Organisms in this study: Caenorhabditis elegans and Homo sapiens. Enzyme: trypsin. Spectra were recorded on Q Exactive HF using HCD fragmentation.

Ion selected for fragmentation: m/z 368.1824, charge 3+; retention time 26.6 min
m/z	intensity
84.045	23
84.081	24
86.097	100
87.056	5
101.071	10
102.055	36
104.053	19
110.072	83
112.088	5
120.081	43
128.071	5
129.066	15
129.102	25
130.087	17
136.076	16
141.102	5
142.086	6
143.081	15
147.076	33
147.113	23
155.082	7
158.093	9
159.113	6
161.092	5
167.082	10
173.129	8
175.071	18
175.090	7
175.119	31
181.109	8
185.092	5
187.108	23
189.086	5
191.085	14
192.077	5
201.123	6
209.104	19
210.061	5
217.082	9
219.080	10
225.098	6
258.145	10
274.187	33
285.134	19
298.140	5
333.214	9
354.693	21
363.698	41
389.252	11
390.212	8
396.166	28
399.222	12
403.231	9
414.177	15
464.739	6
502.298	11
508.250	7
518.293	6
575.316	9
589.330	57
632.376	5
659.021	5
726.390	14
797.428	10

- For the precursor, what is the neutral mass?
  1101.525 Da, obtained as 3 × (m/z − 1.00728).

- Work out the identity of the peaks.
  {"y1 +R": 175.119, "y2 +V": 274.187, "y3 +E": 403.231, "y4 +V": 502.298, "y5 +S": 589.330, "y6 +H": 726.390, "y6++": 363.698, "y7 +A": 797.428, "y7++": 399.222, "y8++ +M": 464.739, "y9++ +S": 508.250, "b2 +SS": 175.071, "y1-NH3": 158.093, "y6-H2O++": 354.693, "y7-H2O++": 390.212, "a2": 147.076, "imm E-H2O": 84.045, "imm E": 102.055, "imm M": 104.053, "imm H": 110.072, "imm R-NH3": 112.088}

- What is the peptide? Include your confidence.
  SSMAHSVEVR
Conf.: 0.99
Alternatives: none found